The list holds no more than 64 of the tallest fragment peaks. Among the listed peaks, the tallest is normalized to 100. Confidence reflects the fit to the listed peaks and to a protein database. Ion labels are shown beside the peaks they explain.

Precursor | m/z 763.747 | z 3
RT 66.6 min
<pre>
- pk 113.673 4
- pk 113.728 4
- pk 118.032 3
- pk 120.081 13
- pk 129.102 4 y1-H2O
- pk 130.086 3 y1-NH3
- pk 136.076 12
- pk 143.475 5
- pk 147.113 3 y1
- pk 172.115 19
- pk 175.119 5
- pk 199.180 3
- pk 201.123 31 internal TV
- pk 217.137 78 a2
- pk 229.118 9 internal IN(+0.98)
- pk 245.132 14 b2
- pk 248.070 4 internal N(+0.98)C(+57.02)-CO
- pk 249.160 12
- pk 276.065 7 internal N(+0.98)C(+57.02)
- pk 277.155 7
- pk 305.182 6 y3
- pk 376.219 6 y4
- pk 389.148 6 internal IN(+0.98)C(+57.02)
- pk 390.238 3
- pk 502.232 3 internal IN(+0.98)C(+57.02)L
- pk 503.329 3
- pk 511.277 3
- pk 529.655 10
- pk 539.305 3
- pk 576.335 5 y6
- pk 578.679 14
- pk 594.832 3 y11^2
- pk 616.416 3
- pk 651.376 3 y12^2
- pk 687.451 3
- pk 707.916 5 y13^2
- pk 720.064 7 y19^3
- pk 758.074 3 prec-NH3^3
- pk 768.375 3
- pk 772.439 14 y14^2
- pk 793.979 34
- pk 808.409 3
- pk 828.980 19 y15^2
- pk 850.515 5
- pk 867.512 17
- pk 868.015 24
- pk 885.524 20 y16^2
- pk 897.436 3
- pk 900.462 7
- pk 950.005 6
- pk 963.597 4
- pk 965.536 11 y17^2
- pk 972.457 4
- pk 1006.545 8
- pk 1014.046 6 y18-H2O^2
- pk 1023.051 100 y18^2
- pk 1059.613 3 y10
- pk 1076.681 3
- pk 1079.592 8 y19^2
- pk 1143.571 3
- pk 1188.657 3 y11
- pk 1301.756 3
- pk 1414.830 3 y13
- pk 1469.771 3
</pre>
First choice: MIN(+0.98)C(+57.02)LLELLELRVDTVAGTK
Match probability: 0.99
Mods: deamidation on N3 and carbamidomethylation on C4
Chemical formula: C99H173N25O32S2
Theoretical neutral mass: 2288.2120 Da
Intensity explained: 60%
Cleavages seen: 14 of 19
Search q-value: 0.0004
Protein match: Condensin complex subunit 1 (dpy-28, Q9U2M1)
Residues: 208-227
Order not fixed by the main ion series: L11-D14, T15-V16, G18-T19

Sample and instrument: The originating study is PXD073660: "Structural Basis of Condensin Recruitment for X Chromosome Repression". Organism(s): Caenorhabditis elegans. Sample conditions: treatment: BS3 cross-linking; dose: 0.5 mM BS3; extract: in-gel trypsin digest of cross-linked bands. For digestion, trypsin was used. Acquisition was done on Orbitrap Ascend.